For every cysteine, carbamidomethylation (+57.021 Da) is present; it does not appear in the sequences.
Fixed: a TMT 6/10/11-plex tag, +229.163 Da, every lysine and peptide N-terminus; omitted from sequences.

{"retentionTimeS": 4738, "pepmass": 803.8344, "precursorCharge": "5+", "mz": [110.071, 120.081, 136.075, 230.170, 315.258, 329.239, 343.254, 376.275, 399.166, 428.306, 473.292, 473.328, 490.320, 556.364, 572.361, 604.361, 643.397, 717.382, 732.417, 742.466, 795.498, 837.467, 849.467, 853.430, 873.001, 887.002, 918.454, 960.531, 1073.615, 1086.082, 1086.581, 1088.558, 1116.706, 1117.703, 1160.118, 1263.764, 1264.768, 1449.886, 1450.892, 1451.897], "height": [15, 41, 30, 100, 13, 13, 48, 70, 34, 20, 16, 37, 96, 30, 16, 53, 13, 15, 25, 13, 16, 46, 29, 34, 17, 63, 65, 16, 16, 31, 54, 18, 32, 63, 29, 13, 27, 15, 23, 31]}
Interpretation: VVQCSDLGLDKVPWDFPPDTTLLDLQNNK
Conf.: 98%
Mods: only the fixed ones | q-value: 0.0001 | Protein: Decorin (Dcn, P28654) | Residues: 59-87 | Species: Mus musculus | Neutral mass: 4014.136 Da
Peak identities: 376.275 = y1, 490.320 = y2, 604.361 = y3, 732.417 = y4, 960.531 = y6, 1073.615 = y7, 849.467 = y13++, 329.239 = b1, 428.306 = b2, 556.364 = b3, 918.454 = b6, 1088.558 = b8, 837.467 = b11++, 887.002 = b12++, 1086.082 = b15++, 473.292 = y2-NH3, 399.166 = int PWD, 572.361 = int DKV, 643.397 = int GLDK, 120.081 = imm(F), 230.170 = cleaved tag, 1086.581 = b15++ M+1

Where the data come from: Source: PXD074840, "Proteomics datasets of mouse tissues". The origin of the sample is Mus musculus. Sample details: strain: C57BL/6N; sex: male and female mixed in TMT set. The protein sample was treated with trypsin for digestion. Mass spectrometer: Orbitrap Exploris 240. Fragmentation method: HCD.